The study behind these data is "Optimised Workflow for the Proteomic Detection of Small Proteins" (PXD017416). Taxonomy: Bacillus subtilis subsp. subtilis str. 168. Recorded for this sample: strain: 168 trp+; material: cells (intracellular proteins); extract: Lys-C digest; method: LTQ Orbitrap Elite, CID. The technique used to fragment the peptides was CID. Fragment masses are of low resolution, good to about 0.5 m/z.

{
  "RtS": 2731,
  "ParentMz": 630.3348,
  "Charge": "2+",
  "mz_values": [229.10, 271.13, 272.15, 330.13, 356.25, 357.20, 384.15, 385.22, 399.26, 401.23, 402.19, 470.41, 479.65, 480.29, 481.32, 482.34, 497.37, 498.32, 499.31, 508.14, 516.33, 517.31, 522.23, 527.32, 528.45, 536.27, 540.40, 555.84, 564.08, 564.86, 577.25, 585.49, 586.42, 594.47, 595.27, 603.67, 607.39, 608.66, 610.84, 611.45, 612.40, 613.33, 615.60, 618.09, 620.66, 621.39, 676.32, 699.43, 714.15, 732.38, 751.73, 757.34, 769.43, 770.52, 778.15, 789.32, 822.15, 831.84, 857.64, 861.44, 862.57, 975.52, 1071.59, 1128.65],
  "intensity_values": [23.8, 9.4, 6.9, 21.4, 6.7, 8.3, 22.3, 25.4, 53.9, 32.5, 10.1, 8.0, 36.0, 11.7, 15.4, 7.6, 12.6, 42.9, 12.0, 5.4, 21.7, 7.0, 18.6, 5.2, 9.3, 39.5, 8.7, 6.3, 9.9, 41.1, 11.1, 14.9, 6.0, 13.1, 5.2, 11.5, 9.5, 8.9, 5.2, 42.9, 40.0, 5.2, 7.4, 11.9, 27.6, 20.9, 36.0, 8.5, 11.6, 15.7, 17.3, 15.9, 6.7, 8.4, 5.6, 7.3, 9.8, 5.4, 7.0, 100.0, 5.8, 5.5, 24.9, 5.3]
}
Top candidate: AIRDEFEPIGL
Posterior probability: 99%
PTMs: none
Theoretical neutral mass: 1258.6558 Da
Mass error: -0.6 ppm
Bond coverage: 4 of 10
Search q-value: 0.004
Protein match: Protein hit (hit, O07513)
Position in protein: 74-84
Organism: Bacillus subtilis
Neutral mass: 1258.655 Da
Assigned peaks: 861.44 is b(7); 399.26 is y(4); 564.86 is b(10)^2; 536.27 is b(9)^2; 1071.59 is b(9); 621.39 is prec-H2O^2; 732.38 is b(6); 528.45 is y(5); 862.57 is b(7) isotope; 1128.65 is b(10)